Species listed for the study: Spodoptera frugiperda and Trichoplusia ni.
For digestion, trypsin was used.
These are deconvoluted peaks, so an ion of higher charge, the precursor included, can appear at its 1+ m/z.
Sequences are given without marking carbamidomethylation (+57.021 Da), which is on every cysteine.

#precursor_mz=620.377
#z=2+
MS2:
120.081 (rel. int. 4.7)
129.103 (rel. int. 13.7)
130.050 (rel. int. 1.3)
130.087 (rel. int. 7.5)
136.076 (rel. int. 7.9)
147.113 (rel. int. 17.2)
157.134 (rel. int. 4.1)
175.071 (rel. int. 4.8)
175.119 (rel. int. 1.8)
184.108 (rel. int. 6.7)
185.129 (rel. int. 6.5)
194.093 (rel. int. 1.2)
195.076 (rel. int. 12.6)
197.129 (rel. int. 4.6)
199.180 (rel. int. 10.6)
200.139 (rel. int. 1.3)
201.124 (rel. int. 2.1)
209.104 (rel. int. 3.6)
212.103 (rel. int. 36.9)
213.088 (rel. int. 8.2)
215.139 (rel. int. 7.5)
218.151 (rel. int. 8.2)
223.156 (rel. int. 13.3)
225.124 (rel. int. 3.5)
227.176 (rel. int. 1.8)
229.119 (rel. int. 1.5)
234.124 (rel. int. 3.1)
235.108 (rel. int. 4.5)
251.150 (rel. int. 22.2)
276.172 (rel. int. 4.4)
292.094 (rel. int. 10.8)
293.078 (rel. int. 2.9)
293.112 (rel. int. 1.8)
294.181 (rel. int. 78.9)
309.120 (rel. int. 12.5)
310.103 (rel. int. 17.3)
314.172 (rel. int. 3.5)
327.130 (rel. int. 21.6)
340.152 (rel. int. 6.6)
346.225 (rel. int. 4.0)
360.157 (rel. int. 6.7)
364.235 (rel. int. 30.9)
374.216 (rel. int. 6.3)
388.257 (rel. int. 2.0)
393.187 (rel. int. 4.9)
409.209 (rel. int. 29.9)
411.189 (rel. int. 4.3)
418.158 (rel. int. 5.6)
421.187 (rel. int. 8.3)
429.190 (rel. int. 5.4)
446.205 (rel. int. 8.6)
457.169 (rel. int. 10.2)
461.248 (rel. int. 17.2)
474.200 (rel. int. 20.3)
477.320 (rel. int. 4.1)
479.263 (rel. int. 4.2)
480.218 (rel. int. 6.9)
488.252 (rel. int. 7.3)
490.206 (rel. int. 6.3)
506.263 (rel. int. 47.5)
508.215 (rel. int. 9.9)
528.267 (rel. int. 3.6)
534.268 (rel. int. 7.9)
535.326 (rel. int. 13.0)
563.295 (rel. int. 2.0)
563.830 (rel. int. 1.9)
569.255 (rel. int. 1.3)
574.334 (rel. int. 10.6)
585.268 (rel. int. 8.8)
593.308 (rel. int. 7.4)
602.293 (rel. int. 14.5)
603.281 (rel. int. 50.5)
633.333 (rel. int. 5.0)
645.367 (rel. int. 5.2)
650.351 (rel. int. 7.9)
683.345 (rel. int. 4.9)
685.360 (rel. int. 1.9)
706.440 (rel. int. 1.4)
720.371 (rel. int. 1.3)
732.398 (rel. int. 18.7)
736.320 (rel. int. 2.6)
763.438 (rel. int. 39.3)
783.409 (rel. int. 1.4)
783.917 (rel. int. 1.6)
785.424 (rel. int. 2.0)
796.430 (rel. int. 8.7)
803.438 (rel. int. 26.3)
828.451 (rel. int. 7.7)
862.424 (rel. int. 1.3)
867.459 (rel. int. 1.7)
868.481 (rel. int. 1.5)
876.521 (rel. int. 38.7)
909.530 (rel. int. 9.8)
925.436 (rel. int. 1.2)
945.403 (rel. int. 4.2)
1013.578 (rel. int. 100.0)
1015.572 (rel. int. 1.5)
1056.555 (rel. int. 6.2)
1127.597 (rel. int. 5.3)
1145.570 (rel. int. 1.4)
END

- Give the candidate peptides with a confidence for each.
  * IIHIIDFGLAK: confident, 99%

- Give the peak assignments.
  y1 at 147.113, y2 at 218.151, y4 at 388.257, y5 at 535.326, y6 at 650.351, y7 at 763.438, y8 at 876.521, y9 at 1013.578, y10++ at 563.830, b2 at 227.176, b3 at 364.235, b4 at 477.320, b8 at 909.530, y1-H2O at 129.103, y1-NH3 at 130.087, y2-H2O at 200.139, y2-NH3 at 201.124, y6-NH3 at 633.333, b3-H2O at 346.225, a2 at 199.180, int HIID at 479.263, immonium F at 120.081

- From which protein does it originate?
  non-specific serine/threonine protein kinase (SFRICE_016819, A0A2H1V0Z5, Spodoptera frugiperda), residues 257 to 267; the same sequence is also encoded elsewhere (other genes: 2).

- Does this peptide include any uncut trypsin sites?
  None present.